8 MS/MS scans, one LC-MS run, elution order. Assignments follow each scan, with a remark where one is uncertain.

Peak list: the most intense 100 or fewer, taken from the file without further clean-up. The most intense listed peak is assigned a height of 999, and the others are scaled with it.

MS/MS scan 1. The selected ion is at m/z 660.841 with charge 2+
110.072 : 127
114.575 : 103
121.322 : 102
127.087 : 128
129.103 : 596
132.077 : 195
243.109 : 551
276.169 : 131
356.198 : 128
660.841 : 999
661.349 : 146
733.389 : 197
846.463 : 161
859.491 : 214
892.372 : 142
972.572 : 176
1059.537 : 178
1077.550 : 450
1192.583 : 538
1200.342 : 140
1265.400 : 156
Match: KDSGSISLQETR 0.90
Fragment annotation:
| m/z | ion |
|---|---|
| 276.169 | y2+ |
| 660.841 | precursor++ |
| 733.389 | y6+ |
| 846.463 | y7+ |
| 1059.537 | y10-H2O+ |
| 1077.550 | y10+ |
| 1192.583 | y11+ |

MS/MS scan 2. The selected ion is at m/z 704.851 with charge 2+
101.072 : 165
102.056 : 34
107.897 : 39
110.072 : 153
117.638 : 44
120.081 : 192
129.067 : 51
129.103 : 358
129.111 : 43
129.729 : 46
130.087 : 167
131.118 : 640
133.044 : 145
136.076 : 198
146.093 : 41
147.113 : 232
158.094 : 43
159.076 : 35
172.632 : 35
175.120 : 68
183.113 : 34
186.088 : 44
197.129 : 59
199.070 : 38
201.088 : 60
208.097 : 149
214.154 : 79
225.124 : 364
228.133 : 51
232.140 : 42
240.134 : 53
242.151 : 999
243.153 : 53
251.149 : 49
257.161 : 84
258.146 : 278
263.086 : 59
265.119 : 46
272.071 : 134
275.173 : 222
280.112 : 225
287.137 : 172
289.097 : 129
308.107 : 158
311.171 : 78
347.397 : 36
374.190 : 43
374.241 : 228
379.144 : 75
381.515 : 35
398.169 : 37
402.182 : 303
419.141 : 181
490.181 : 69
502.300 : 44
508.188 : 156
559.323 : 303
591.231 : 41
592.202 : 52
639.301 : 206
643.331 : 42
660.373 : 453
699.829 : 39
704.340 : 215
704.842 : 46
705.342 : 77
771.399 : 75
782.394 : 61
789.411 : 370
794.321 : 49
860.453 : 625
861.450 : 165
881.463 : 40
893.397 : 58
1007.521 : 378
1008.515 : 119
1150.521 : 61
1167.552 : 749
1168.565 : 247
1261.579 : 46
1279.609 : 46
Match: IQC[Carbamidomethyl]FAETGQVQK 0.99
Fragment annotation:
| m/z | ion |
|---|---|
| 101.072 | imm(Q) |
| 102.056 | imm(E) |
| 120.081 | imm(F) |
| 129.103 | y1-H2O+ |
| 130.087 | y1-NH3+ |
| 133.044 | imm(C(cam)) |
| 147.113 | y1+ |
| 158.094 | internal GQ-CO |
| 159.076 | internal TG |
| 186.088 | internal GQ |
| 201.088 | internal AE |
| 214.154 | a2+ |
| 225.124 | b2-NH3+ |
| 228.133 | internal QV |
| 242.151 | b2+ |
| 243.153 | b2+ M+1 |
| 257.161 | y2-H2O+ |
| 258.146 | y2-NH3+ |
| 275.173 | y2+ |
| 280.112 | internal C[Carbamidomethyl]F-CO |
| 287.137 | internal TGQ |
| 289.097 | internal QC[Carbamidomethyl] |
| 308.107 | internal C[Carbamidomethyl]F |
| 374.190 | a3+ |
| 374.241 | y3+ |
| 379.144 | internal C[Carbamidomethyl]FA |
| 402.182 | b3+ |
| 502.300 | y4+ |
| 508.188 | internal C[Carbamidomethyl]FAE |
| 559.323 | y5+ |
| 639.301 | y11-H2O++ |
| 660.373 | y6+ |
| 771.399 | y7-H2O+ |
| 789.411 | y7+ |
| 860.453 | y8+ |
| 861.450 | y8+ M+1 |
| 1007.521 | y9+ |
| 1150.521 | y10-NH3+ |
| 1167.552 | y10+ |
| 1168.565 | y10+ M+1 |

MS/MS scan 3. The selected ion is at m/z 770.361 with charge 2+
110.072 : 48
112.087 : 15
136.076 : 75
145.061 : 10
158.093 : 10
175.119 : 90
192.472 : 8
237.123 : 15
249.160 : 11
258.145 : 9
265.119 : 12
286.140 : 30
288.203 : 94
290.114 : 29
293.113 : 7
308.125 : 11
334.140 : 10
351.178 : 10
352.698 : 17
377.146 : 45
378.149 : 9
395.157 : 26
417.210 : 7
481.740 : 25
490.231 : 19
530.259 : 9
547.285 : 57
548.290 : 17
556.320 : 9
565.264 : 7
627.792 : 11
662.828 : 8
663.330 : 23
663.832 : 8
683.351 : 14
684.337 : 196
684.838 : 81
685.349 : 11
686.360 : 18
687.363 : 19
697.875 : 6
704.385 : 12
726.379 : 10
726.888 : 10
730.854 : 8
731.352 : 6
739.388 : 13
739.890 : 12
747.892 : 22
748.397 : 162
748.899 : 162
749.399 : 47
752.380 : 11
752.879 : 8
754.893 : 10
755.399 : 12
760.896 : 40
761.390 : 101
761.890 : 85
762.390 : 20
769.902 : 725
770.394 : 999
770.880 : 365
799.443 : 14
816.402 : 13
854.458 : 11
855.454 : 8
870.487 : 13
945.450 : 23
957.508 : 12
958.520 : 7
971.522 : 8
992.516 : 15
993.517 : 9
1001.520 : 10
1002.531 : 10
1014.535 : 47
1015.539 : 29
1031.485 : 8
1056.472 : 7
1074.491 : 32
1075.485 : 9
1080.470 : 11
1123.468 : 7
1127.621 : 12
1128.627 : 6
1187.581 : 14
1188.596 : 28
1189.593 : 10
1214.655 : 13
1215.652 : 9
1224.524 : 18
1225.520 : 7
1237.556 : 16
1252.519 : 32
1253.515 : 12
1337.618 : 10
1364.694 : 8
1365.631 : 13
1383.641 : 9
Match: GDLYEEEMRELR 0.99
Fragment annotation:
| m/z | ion |
|---|---|
| 112.087 | imm(R-NH3) |
| 136.076 | imm(Y) |
| 145.061 | a2+ |
| 158.093 | y1-NH3+ |
| 175.119 | y1+ |
| 258.145 | a3+ |
| 286.140 | b3+ |
| 288.203 | y2+ |
| 481.740 | y7++ |
| 556.320 | y4-NH3+ |
| 627.792 | y9++ |
| 684.337 | y10++ |
| 684.838 | y10++ M+1 |
| 687.363 | y5-NH3+ |
| 704.385 | y5+ |
| 816.402 | y6-NH3+ |
| 945.450 | y7-NH3+ |
| 1074.491 | y8-NH3+ |
| 1075.485 | y8-NH3+ M+1 |
| 1123.468 | b9+ |
| 1224.524 | a10+ |
| 1225.520 | a10+ M+1 |
| 1237.556 | y9-NH3+ |
| 1252.519 | b10+ |
| 1253.515 | b10+ M+1 |

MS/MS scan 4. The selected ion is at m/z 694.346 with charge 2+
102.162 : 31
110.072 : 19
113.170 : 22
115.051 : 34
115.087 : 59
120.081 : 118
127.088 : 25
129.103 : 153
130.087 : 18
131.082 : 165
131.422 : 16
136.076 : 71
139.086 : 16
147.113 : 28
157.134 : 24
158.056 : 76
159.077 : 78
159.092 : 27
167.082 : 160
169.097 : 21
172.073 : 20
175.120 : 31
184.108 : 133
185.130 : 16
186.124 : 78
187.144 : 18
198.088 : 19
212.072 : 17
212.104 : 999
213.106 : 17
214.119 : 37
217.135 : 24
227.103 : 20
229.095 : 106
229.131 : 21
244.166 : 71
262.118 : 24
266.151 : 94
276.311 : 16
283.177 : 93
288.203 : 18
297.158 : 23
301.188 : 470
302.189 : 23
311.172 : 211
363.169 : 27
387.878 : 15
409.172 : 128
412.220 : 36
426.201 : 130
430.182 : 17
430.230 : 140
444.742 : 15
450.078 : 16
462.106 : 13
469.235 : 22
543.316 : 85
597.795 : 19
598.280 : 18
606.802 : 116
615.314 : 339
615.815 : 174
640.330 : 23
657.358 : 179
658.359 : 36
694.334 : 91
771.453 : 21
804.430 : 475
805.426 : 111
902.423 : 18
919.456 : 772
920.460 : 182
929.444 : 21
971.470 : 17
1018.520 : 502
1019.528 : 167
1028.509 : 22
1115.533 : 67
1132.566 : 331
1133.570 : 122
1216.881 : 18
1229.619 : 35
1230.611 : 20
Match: SAPNVDFNLEGPK 0.99
Fragment annotation:
| m/z | ion |
|---|---|
| 120.081 | imm(F) |
| 129.103 | y1-H2O+ |
| 130.087 | y1-NH3+ |
| 131.082 | a2+ |
| 147.113 | y1+ |
| 159.077 | b2+ |
| 169.097 | internal AP |
| 184.108 | internal PN-CO |
| 186.124 | internal NV-CO |
| 212.104 | internal PN |
| 213.106 | internal PN M+1 |
| 214.119 | internal NV |
| 244.166 | y2+ |
| 262.118 | internal FN |
| 283.177 | y3-H2O+ |
| 301.188 | y3+ |
| 302.189 | y3+ M+1 |
| 311.172 | internal PNV |
| 412.220 | y4-H2O+ |
| 426.201 | internal PNVD |
| 430.230 | y4+ |
| 543.316 | y5+ |
| 606.802 | y11-NH3++ |
| 615.314 | y11++ |
| 615.815 | y11++ M+1 |
| 640.330 | y6-NH3+ |
| 657.358 | y6+ |
| 658.359 | y6+ M+1 |
| 804.430 | y7+ |
| 805.426 | y7+ M+1 |
| 902.423 | y8-NH3+ |
| 919.456 | y8+ |
| 920.460 | y8+ M+1 |
| 1018.520 | y9+ |
| 1019.528 | y9+ M+1 |
| 1115.533 | y10-NH3+ |
| 1132.566 | y10+ |
| 1133.570 | y10+ M+1 |
| 1229.619 | y11+ |

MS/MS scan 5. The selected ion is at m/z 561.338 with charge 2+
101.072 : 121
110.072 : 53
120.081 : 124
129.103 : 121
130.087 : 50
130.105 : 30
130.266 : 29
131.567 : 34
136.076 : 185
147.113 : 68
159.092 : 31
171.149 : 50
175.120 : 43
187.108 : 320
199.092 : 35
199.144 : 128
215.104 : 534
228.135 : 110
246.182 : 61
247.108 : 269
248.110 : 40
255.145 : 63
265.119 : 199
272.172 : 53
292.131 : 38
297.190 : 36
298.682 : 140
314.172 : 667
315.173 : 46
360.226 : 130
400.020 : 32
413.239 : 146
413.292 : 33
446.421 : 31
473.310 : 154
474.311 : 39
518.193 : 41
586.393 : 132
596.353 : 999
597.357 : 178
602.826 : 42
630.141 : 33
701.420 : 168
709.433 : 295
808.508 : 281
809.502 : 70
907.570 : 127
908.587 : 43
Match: DVVVIPAGVPR 0.99
Fragment annotation:
| m/z | ion |
|---|---|
| 171.149 | internal VV-CO |
| 175.120 | y1+ |
| 187.108 | a2+ |
| 199.144 | internal VV |
| 215.104 | b2+ |
| 228.135 | internal AGV |
| 255.145 | y2-NH3+ |
| 272.172 | y2+ |
| 298.682 | y6++ |
| 314.172 | b3+ |
| 315.173 | b3+ M+1 |
| 413.239 | b4+ |
| 596.353 | y6+ |
| 597.357 | y6+ M+1 |
| 709.433 | y7+ |
| 808.508 | y8+ |
| 907.570 | y9+ |

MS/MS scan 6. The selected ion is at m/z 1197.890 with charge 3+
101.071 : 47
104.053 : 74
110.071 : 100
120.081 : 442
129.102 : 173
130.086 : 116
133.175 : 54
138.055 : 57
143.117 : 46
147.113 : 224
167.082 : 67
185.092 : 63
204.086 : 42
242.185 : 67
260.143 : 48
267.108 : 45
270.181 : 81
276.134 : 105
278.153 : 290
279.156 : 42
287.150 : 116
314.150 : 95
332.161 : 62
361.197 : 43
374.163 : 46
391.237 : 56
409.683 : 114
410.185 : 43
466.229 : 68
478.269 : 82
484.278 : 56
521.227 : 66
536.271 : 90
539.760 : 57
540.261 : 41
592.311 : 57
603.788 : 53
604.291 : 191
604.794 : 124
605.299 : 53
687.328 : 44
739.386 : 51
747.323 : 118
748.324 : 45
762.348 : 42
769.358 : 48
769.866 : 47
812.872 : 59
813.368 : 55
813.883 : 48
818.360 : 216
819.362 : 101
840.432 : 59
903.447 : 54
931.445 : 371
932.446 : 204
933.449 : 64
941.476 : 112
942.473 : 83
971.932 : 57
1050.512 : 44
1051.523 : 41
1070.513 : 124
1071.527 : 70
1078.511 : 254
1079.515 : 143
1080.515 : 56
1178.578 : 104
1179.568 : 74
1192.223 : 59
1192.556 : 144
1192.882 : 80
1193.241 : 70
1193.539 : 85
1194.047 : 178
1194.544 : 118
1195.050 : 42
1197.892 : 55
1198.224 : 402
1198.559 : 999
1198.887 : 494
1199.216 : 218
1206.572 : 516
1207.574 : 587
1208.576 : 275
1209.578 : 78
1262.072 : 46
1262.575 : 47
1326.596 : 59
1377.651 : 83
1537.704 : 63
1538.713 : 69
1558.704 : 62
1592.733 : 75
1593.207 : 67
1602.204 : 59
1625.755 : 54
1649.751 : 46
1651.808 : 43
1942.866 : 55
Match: [Carbamidomethyl]-FRC[Carbamidomethyl]PEALFQPSFLGMESC[Carbamidomethyl]GIHETTFNSIMK 0.75
Fragment annotation:
| m/z | ion |
|---|---|
| 101.071 | imm(Q) |
| 104.053 | imm(M) |
| 110.071 | imm(H) |
| 120.081 | imm(F) |
| 129.102 | y1-H2O+ |
| 130.086 | y1-NH3+ |
| 147.113 | y1+ |
| 167.082 | internal PS-H2O |
| 185.092 | internal PS |
| 260.143 | y2-H2O+ |
| 267.108 | internal HE |
| 276.134 | internal FQ |
| 278.153 | y2+ |
| 279.156 | y2+ M+1 |
| 314.150 | internal PSF-H2O |
| 332.161 | internal PSF |
| 361.197 | b2+ |
| 374.163 | b5++ |
| 391.237 | y3+ |
| 409.683 | b6++ |
| 410.185 | b6++ M+1 |
| 466.229 | b7++ |
| 478.269 | y4+ |
| 521.227 | b3+ |
| 539.760 | b8++ |
| 540.261 | b8++ M+1 |
| 592.311 | y5+ |
| 603.788 | b9++ |
| 604.291 | y10++ |
| 604.794 | y10++ M+1 |
| 605.299 | y10++ M+2 |
| 739.386 | y6+ |
| 747.323 | b5+ |
| 748.324 | b5+ M+1 |
| 769.358 | b12++ |
| 769.866 | b12++ M+1 |
| 812.872 | y14++ |
| 813.368 | y14++ M+1 |
| 818.360 | b6+ |
| 819.362 | b6+ M+1 |
| 840.432 | y7+ |
| 903.447 | a7+ |
| 931.445 | b7+ |
| 932.446 | b7+ M+1 |
| 933.449 | b7+ M+2 |
| 941.476 | y8+ |
| 942.473 | y8+ M+1 |
| 1050.512 | a8+ |
| 1051.523 | a8+ M+1 |
| 1070.513 | y9+ |
| 1078.511 | b8+ |
| 1079.515 | b8+ M+1 |
| 1080.515 | b8+ M+2 |
| 1178.578 | a9+ |
| 1192.223 | precursor-NH3+++ |
| 1192.556 | precursor-NH3+++ M+1 |
| 1192.882 | precursor-NH3+++ M+2 |
| 1193.539 | y21++ |
| 1194.047 | y21++ M+1 |
| 1194.544 | y21++ M+2 |
| 1195.050 | y21++ M+3 |
| 1197.892 | precursor+++ |
| 1206.572 | b9+ |
| 1207.574 | y10+ |
| 1208.576 | y10+ M+1 |
| 1209.578 | y10+ M+2 |

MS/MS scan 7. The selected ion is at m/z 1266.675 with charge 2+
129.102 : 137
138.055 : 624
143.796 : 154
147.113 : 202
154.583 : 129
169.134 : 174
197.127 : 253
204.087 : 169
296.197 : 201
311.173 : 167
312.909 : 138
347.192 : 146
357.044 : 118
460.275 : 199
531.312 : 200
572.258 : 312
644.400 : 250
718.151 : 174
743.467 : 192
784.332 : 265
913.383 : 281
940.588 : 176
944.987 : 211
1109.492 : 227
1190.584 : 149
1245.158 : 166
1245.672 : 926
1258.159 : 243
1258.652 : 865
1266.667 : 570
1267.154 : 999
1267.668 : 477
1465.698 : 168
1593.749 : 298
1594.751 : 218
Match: [Carbamyl]-AWRDPDEPVLLEEPVVLALAEK 0.70
Fragment annotation:
| m/z | ion |
|---|---|
| 129.102 | y1-H2O+ |
| 147.113 | y1+ |
| 296.197 | internal PVV |
| 347.192 | y3+ |
| 460.275 | y4+ |
| 531.312 | y5+ |
| 572.258 | b4+ |
| 644.400 | y6+ |
| 743.467 | y7+ |
| 784.332 | b6+ |
| 913.383 | b7+ |
| 944.987 | b16++ |
| 1109.492 | b9+ |
| 1258.159 | precursor-NH3++ |
| 1266.667 | precursor++ |
| 1593.749 | b13+ |
| 1594.751 | b13+ M+1 |

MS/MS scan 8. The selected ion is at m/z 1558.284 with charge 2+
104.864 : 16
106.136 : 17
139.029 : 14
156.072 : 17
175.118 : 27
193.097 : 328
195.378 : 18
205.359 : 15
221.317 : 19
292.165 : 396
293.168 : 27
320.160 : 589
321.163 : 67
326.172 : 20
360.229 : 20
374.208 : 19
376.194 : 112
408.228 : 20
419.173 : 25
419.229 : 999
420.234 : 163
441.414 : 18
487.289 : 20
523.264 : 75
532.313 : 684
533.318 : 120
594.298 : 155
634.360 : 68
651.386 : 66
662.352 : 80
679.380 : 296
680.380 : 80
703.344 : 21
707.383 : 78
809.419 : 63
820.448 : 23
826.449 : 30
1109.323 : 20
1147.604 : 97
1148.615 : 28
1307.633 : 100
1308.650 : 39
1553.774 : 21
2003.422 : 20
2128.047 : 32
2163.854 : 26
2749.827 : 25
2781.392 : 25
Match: [Carbamidomethyl]-YVVLFFYPLDFTFVC[Carbamidomethyl]PTEIIAFSNR 0.75
Fragment annotation:
| m/z | ion |
|---|---|
| 175.118 | y1+ |
| 193.097 | a1+ |
| 292.165 | a2+ |
| 293.168 | a2+ M+1 |
| 320.160 | b2+ |
| 321.163 | b2+ M+1 |
| 326.172 | internal PLD |
| 360.229 | internal VLF |
| 374.208 | internal YPL |
| 376.194 | y3+ |
| 408.228 | internal LFF |
| 419.229 | b3+ |
| 420.234 | b3+ M+1 |
| 523.264 | y4+ |
| 532.313 | b4+ |
| 533.318 | b4+ M+1 |
| 594.298 | y5+ |
| 651.386 | a5+ |
| 679.380 | b5+ |
| 680.380 | b5+ M+1 |
| 707.383 | y6+ |
| 826.449 | b6+ |
| 1147.604 | y10+ |
| 1148.615 | y10+ M+1 |
| 1307.633 | y11+ |
| 1553.774 | y13+ |

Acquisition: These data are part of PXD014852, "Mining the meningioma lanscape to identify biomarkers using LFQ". Species: Homo sapiens. Recorded for this sample: material: brain tumor tissue; clinical group: meningioma. Enzyme: trypsin. Spectra were acquired by HCD fragmentation; the instrument was Q Exactive.